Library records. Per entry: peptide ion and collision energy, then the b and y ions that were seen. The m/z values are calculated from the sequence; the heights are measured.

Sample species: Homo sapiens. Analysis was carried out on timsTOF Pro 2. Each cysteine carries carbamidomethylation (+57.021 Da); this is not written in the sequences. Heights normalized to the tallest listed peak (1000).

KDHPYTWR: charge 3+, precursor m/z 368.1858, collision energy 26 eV
722.36 ... 428 (y_5+)
625.31 ... 1000 (y_4+)
462.25 ... 357 (y_3+)
430.21 ... 184 (y_6++)
381.19 ... 864 (b_3+)
361.68 ... 289 (y_5++)
361.20 ... 224 (y_2+)

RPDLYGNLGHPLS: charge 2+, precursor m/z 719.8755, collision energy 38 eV
1185.59 ... 548 (y_11+)
1123.56 ... 677 (b_10+)
986.51 ... 335 (b_9+)
957.48 ... 277 (y_9+)
929.48 ... 478 (b_8+)
816.40 ... 709 (b_7+)
794.42 ... 335 (y_8+)
702.36 ... 348 (b_6+)
645.34 ... 419 (b_5+)
623.35 ... 374 (y_6+)
482.27 ... 574 (b_4+)
369.19 ... 852 (b_3+)
316.19 ... 1000 (y_3+)

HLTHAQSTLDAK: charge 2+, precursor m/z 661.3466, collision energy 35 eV
1184.63 ... 446 (y_11+)
1175.58 ... 436 (b_11+)
1104.54 ... 683 (b_10+)
1071.54 ... 852 (y_10+)
989.52 ... 297 (b_9+)
970.50 ... 208 (y_9+)
833.44 ... 822 (y_8+)
762.40 ... 852 (y_7+)
688.35 ... 555 (b_6+)
634.34 ... 644 (y_6+)
560.29 ... 911 (b_5+)
489.26 ... 653 (b_4+)
446.26 ... 762 (y_4+)
251.15 ... 1000 (b_2+)